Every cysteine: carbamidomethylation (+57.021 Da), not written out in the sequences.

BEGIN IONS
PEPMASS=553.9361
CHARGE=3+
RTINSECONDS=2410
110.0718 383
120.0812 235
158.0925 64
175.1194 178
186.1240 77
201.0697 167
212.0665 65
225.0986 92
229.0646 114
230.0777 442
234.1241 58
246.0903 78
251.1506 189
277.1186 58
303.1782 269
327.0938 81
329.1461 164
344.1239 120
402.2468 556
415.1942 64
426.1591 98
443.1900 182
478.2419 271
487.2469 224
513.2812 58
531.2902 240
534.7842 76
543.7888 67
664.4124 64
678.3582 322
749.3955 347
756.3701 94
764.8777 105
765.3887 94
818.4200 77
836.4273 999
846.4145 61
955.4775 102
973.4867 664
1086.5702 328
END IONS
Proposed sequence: MNDNVLHSAFEVGAR
Certainty: 99%
Also possible: none
Modifications: none
Theoretical neutral mass: 1658.7835 Da
Precursor mass error: +1.8 ppm
Intensity explained: 88%
Backbone bonds with an ion: 11 of 14
Species: Homo sapiens
Measured neutral mass: 1658.786 Da
Fragment assignments:
  110.07 imm. H
  120.08 imm. F
  158.09 y1-NH3
  175.12 y1
  225.10 int HS
  229.06 b2-NH3
  230.08 int ND
  246.09 b2
  251.15 int LH
  277.12 int FE
  303.18 y3
  329.15 int DNV
  402.25 y4
  443.19 int NDNV
  478.24 y9-H2O^2+
  487.25 y9^2+
  513.28 y5-H2O
  531.29 y5
  534.78 y10-H2O^2+
  543.79 y10^2+
  678.36 y6
  749.40 y7
  756.37 y14-NH3^2+
  764.88 y14^2+
  818.42 y8-H2O
  836.43 y8
  955.48 y9-H2O
  973.49 y9
  1086.57 y10

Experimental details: Origin (species): Homo sapiens. Fragmentation | HCD.